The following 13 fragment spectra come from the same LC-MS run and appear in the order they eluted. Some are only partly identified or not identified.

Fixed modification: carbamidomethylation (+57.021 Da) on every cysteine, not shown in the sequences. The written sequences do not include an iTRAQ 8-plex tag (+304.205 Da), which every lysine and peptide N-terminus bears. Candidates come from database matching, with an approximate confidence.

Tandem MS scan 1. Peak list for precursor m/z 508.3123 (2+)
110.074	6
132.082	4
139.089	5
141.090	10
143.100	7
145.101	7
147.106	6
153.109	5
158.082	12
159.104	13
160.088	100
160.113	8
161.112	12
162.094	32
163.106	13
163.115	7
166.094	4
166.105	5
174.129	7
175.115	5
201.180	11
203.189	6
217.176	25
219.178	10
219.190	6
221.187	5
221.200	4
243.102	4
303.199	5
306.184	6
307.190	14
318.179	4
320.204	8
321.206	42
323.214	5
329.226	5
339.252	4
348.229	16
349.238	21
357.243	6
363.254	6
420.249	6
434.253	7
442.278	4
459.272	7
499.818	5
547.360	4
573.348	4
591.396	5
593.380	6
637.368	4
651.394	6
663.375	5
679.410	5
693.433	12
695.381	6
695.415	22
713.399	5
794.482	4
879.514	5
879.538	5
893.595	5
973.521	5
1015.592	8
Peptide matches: unknown
Precursor neutral mass: 1014.610 Da

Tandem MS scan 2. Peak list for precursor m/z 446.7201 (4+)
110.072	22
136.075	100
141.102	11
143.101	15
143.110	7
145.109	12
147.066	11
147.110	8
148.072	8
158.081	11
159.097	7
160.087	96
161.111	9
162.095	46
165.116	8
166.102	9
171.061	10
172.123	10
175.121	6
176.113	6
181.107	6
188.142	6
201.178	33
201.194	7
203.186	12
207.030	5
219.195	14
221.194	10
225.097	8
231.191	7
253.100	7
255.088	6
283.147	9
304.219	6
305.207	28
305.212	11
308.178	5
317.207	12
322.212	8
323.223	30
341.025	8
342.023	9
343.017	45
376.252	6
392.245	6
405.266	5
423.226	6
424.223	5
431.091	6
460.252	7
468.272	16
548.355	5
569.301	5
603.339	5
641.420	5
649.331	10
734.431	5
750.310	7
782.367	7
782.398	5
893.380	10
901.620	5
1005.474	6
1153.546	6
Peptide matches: unassigned
Precursor neutral mass: 1782.851 Da

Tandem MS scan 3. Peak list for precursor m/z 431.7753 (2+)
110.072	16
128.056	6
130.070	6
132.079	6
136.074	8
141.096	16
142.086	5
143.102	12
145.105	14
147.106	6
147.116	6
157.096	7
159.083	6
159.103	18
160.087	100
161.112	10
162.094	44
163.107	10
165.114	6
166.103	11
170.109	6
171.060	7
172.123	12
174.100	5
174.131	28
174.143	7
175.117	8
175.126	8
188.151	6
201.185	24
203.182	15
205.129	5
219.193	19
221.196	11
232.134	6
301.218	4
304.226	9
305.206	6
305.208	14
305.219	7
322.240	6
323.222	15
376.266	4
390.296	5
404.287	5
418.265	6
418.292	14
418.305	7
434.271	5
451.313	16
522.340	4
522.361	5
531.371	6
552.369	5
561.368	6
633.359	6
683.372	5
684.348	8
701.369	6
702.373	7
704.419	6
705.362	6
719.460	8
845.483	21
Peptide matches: unknown
Precursor neutral mass: 861.536 Da

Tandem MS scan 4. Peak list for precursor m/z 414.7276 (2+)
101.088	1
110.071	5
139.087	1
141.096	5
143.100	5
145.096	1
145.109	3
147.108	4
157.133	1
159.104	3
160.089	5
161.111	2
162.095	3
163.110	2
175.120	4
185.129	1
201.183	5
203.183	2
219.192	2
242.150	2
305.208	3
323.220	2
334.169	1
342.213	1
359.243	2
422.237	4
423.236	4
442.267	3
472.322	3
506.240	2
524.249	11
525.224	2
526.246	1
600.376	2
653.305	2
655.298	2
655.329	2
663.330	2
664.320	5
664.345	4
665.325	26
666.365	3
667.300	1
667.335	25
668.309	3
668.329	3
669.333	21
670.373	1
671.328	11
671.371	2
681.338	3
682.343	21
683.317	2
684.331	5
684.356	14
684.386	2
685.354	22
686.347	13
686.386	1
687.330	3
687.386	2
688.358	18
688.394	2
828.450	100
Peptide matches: unidentified
Precursor neutral mass: 827.441 Da

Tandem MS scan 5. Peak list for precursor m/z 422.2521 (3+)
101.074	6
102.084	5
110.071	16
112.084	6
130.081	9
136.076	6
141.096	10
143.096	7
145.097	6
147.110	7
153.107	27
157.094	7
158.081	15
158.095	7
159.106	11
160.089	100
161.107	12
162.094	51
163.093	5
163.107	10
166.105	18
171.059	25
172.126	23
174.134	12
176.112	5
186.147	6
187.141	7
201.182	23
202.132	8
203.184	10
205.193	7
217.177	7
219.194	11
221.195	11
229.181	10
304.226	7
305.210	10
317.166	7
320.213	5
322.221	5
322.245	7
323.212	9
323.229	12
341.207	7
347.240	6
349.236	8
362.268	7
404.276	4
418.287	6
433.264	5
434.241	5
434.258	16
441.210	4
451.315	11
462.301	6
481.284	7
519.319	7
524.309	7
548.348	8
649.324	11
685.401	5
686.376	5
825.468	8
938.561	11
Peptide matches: unidentified
Precursor neutral mass: 1263.734 Da

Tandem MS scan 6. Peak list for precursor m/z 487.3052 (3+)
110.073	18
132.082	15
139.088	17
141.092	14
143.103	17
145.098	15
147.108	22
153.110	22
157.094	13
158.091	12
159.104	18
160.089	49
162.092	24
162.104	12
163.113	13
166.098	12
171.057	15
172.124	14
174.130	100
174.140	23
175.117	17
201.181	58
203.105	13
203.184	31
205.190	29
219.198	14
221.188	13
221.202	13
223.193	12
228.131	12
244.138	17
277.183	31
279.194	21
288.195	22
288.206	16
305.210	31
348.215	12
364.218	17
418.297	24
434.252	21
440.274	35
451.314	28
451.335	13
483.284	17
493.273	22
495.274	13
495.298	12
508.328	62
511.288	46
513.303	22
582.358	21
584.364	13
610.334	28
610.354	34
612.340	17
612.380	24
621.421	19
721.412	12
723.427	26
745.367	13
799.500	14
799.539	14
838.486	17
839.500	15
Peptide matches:
- LSGLLARRGGR - long shot, 25%
Precursor neutral mass: 1458.894 Da
Peak assignments:
| m/z | ion |
|---|---|
| 158.091 | y1-NH3 |
| 175.117 | y1 |
| 305.210 | cleaved tag |
| 348.215 | y10³⁺ |
| 418.297 | b1 |
| 508.328 | b7²⁺ |
| 513.303 | y10-NH3²⁺ |

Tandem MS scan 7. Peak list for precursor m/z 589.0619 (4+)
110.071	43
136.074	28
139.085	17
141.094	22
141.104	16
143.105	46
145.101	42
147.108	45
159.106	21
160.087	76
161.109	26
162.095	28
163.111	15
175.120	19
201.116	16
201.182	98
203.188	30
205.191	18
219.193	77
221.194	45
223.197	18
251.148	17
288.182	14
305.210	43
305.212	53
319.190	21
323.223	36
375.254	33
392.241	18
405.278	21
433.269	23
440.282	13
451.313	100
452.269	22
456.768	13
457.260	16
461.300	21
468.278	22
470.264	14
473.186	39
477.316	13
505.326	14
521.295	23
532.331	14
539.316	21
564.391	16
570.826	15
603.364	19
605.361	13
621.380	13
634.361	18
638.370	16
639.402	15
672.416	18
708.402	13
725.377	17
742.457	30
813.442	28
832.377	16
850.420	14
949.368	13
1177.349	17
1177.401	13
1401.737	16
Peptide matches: unidentified
Precursor neutral mass: 2352.218 Da

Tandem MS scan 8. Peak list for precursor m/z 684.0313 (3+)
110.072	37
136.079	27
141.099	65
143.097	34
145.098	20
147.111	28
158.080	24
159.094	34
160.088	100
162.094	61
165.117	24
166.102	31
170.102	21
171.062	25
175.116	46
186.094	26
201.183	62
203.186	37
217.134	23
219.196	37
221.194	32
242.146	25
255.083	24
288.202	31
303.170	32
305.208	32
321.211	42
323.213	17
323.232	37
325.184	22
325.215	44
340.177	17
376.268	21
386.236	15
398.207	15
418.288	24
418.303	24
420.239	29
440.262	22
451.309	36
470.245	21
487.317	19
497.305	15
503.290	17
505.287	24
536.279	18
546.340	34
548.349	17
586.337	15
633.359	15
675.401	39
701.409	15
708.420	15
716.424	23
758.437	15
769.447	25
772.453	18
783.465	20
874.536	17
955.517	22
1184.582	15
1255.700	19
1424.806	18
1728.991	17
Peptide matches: no confident match
Precursor neutral mass: 2049.072 Da

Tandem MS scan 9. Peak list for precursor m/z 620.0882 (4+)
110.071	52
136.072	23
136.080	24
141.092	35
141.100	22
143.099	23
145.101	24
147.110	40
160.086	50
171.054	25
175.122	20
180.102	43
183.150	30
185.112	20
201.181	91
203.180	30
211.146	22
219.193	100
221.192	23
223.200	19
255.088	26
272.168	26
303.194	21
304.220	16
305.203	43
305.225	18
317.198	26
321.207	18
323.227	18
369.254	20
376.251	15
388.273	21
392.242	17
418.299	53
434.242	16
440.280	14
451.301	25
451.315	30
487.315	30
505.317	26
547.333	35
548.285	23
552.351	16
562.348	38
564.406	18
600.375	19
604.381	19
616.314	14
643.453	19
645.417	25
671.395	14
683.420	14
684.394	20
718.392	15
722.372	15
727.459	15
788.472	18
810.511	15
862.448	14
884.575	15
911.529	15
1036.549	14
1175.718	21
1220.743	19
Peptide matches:
- KASLDYTDLGSGLFEPR - likely, 75%
Precursor neutral mass: 2476.324 Da
Peak assignments:
| m/z | ion |
|---|---|
| 175.122 | y1 |
| 272.168 | y2 |
| 369.254 | b1²⁺ |
| 548.285 | y4 |
| 562.348 | b5²⁺ |
| 718.392 | y6 |
| 862.448 | y8 |

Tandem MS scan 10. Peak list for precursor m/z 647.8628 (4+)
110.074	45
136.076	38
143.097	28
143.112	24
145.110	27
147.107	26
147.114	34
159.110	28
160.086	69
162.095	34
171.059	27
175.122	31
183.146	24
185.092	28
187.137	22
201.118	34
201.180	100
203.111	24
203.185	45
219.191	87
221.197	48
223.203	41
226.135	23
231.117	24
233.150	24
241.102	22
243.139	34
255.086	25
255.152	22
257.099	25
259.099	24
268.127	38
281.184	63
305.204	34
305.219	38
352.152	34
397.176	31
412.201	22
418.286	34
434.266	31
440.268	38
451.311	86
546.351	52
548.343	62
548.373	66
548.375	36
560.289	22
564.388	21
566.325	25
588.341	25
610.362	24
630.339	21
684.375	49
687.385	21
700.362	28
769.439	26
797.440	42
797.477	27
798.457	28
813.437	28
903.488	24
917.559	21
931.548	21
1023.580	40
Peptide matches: no peptide assigned
Precursor neutral mass: 2587.422 Da

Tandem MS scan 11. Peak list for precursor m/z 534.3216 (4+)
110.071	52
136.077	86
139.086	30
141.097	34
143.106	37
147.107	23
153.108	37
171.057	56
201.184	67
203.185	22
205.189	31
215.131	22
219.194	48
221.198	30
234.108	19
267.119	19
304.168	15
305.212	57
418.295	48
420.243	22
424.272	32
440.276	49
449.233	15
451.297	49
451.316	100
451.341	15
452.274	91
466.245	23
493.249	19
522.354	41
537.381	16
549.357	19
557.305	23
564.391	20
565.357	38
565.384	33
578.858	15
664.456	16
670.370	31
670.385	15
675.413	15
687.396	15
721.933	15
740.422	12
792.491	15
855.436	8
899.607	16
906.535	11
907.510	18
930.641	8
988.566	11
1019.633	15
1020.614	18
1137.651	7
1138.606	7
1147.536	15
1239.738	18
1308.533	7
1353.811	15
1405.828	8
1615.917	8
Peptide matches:
- FLVQNIHTLAELK - likely, 70%
Precursor neutral mass: 2133.257 Da
Peak assignments:
| m/z | ion |
|---|---|
| 110.071 | immonium H |
| 305.212 | cleaved tag |
| 451.316 | y1 |
| 452.274 | b1 |
| 493.249 | int. QNIH |
| 537.381 | a2 |
| 564.391 | y2 |
| 565.357 | b2 |
| 792.491 | b4 |
| 906.535 | b5 |
| 1019.633 | b6 |
| 1239.738 | b8-H2O |

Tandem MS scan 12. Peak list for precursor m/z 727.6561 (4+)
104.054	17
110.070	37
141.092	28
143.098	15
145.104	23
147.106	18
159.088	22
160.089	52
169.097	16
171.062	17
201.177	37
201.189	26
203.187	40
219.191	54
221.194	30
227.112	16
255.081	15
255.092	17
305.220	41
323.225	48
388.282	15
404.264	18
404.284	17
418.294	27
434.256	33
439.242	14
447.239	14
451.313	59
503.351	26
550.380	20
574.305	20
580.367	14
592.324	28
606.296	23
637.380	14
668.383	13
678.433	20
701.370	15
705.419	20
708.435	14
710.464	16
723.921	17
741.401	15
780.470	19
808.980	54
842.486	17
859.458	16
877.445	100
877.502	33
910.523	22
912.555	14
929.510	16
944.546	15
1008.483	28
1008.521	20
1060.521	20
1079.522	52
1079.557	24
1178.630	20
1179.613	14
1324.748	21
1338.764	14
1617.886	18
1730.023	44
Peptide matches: unassigned
Precursor neutral mass: 2906.595 Da

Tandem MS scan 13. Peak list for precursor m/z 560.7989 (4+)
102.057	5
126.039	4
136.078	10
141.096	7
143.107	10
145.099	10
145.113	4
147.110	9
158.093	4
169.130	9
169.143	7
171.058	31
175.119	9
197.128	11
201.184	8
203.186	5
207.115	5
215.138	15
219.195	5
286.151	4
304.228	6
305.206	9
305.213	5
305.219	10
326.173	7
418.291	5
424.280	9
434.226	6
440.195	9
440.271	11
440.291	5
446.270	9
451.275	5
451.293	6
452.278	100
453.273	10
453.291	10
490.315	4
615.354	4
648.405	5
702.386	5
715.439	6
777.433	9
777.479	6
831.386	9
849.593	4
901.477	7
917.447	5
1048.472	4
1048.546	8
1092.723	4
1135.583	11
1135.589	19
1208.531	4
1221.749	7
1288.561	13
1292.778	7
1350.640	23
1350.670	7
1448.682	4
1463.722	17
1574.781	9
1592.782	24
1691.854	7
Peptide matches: unknown
Precursor neutral mass: 2239.166 Da

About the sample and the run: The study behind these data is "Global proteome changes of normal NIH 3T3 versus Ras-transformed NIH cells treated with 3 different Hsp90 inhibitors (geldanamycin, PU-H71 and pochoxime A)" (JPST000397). organism=Mus musculus. Experimental condition: material: cultured fibroblast cells; time: 24 h treatment; medium: DMEM with 10% fetal bovine serum; mixed in run: normal NIH-3T3 and Ras-transformed NIH-3T3 cells treated with vehicle (DMSO), geldanamycin, PU-H71 or pochoxime A. Digestion enzyme: trypsin. Which instrument? TripleTOF 5600.